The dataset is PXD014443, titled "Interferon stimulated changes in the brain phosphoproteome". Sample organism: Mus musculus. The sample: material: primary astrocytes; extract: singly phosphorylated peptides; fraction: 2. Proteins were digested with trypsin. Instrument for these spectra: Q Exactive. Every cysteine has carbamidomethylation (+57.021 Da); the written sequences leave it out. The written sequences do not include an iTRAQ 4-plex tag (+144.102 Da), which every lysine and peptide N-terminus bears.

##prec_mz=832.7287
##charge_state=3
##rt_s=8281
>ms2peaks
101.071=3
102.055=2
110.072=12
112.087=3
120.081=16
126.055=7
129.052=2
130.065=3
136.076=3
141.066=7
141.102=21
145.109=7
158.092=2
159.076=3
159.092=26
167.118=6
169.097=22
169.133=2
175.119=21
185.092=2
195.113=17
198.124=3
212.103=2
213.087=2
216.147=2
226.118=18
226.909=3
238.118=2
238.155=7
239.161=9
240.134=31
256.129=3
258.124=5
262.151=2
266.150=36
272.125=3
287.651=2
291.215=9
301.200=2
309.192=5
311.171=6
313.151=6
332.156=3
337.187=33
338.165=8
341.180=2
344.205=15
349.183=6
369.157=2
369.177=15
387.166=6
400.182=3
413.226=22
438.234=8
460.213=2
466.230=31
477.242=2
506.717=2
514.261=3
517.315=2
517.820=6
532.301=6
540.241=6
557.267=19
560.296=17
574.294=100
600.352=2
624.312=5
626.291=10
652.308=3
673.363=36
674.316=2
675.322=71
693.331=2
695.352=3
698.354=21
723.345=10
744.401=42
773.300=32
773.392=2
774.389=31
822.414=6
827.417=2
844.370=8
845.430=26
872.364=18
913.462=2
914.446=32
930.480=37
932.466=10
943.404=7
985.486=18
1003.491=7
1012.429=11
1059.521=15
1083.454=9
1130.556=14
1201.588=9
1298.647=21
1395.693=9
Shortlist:
#1 AQS(+79.97)FDVASAPPAAEWAVPQSSR (99%)
PTMs: phosphorylation on S3; Formula: C104[13C]3H163N29[15N]O37P; Precursor error: +1.5 ppm; Explained intensity: 83%; Cleavages seen: 18 of 21; Source protein: Intersectin-1 (Itsn1, Q9Z0R4); Location: 201-222; Observed mass: 2495.164 Da; Order not fixed by the main ion series: S3-D5, S8-A9
Peak assignments: 101.07 immonium Q, 102.06 immonium E, 112.09 immonium R-NH3, 120.08 immonium F, 141.07 internal AS-H2O, 141.10 internal AP-CO, 145.11 intact tag, 158.09 y1-NH3, 159.08 internal AS, 159.09 immonium W, 167.12 internal PP-CO, 169.10 internal AP, 175.12 y1, 195.11 internal PP, 198.12 internal PQ-CO, 216.15 b1, 226.12 internal PQ, 238.12 internal SAP-H2O, 240.13 internal PAA, 256.13 internal SAP, 258.12 internal WA, 262.15 y2, 266.15 internal APP, 272.13 internal AAE, 287.65 y5++, 313.15 internal PQS, 332.16 y3-NH3, 337.19 y6++, 344.21 b2, 349.18 y3, 369.16 internal AEW-H2O, 369.18 internal PAAE, 387.17 internal AEW, 400.18 internal PQSS, 413.23 b3-H3PO4, 460.21 y4-NH3, 466.23 internal PPAAE, 477.24 y4, 557.27 y5-NH3, 560.30 b4-H3PO4, 574.29 y5, 626.29 internal PAAEWA, 652.31 internal PPAAEW, 673.36 y6, 675.32 b5-H3PO4, 698.35 y13++, 744.40 y7, 773.30 b5, 774.39 b6-H3PO4, 844.37 a6, 845.43 b7-H3PO4, 872.36 b6, 930.48 y8, 932.47 b8-H3PO4, 943.40 b7, 1003.49 b9-H3PO4, 1012.43 b8-H2O, 1059.52 y9, 1083.45 b9-H2O, 1130.56 y10, 1201.59 y11, 1298.65 y12, 1395.69 y13